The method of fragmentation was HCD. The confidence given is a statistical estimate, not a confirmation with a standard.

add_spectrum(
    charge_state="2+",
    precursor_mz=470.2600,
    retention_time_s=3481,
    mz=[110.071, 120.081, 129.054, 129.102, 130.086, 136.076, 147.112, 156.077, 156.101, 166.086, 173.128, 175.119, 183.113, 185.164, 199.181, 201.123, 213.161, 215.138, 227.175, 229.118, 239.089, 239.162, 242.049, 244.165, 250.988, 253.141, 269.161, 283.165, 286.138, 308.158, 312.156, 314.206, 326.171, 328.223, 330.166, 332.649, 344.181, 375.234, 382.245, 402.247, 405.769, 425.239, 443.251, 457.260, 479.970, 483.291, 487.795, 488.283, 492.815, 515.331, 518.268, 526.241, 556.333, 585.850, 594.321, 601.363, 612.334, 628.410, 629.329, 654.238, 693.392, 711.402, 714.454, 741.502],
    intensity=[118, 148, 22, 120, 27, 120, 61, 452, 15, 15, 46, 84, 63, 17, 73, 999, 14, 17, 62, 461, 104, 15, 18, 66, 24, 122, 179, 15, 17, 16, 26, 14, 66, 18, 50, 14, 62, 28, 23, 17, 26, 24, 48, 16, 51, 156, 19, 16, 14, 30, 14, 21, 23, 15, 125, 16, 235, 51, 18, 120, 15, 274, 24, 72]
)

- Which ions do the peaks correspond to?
  y1 = 156.077; y2 = 269.161; y3 = 382.245; y4 = 483.291; y5 = 612.334; y6 = 711.402; b2 = 229.118; y5-H2O = 594.321; y6-H2O = 693.392; a2 = 201.123; int. LV-CO = 185.164; int. LL-CO = 199.181; int. LV = 213.161; int. TL = 215.138; int. LL = 227.175; int. VET-H2O = 312.156; int. ETL-H2O = 326.171; int. TLL = 328.223; int. VET = 330.166; int. ETL = 344.181; int. LVET = 443.251; immonium H = 110.071

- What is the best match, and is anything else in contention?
  DLVETLLH, probability 0.99

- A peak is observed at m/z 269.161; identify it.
  m/z 269.161 is labelled y2, which refers to the last 2 residues (LH), charge 1+.